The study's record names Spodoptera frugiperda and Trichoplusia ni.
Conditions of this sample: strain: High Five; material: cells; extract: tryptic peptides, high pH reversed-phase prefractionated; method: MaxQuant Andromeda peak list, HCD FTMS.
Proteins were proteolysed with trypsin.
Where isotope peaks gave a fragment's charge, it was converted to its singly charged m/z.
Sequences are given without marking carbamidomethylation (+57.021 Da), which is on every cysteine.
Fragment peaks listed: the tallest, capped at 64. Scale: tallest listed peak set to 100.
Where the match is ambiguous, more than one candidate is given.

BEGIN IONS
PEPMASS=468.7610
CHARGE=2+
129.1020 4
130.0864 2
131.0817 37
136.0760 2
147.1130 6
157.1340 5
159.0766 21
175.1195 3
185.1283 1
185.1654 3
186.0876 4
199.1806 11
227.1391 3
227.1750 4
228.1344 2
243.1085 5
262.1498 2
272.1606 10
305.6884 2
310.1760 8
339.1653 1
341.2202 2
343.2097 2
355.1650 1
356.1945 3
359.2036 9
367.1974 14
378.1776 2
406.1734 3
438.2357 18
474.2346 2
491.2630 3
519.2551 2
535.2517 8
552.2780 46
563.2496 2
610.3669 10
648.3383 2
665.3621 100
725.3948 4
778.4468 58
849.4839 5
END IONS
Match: SAILNAGYK, probability 0.65; SALLNAGYK, probability 0.35
The sequence fits with Ile and with Leu.
Assignments under the best match: 665.3621 is y(6); 778.4468 is y(7); 552.2780 is y(5); 131.0817 is a(2); 159.0766 is b(2); 438.2357 is y(4); 367.1974 is y(3); 199.1806 is internal IL-CO; 272.1606 is b(3); 310.1760 is y(2); 535.2517 is y(5)-NH3; 147.1130 is y(1); 157.1340 is internal AI-CO; 849.4839 is y(8); 243.1085 is internal NAG; 227.1750 is internal IL; 186.0876 is internal NA; 129.1020 is y(1)-H2O; 356.1945 is internal LNAG; 406.1734 is internal NAGY; 228.1344 is internal LN; 136.0760 is immonium Y; 648.3383 is y(6)-NH3; 341.2202 is internal ILN; 130.0864 is y(1)-NH3; 185.1283 is internal AI